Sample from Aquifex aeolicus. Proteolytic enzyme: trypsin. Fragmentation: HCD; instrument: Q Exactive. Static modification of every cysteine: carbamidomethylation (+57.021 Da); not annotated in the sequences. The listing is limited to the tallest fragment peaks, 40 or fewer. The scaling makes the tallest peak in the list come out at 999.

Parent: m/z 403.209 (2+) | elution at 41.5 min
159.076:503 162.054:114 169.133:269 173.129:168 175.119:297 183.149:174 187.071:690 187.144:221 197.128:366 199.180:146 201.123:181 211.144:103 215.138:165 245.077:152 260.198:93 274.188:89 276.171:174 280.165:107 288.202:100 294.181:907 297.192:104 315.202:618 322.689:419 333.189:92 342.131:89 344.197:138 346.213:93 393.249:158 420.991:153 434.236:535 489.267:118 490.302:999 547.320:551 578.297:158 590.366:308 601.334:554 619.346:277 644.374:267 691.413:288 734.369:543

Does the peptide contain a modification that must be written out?
None to report.

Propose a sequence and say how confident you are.
ADEPVFK
How sure: 0.99

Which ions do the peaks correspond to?
159.08 -> a2 | 169.13 -> int. PV-CO | 187.07 -> b2 | 197.13 -> int. PV | 245.08 -> int. DE | 276.17 -> y2-H2O | 294.18 -> y2 | 342.13 -> int. DEP | 344.20 -> int. PVF | 393.25 -> y3 | 490.30 -> y4 | 601.33 -> y5-H2O | 619.35 -> y5 | 734.37 -> y6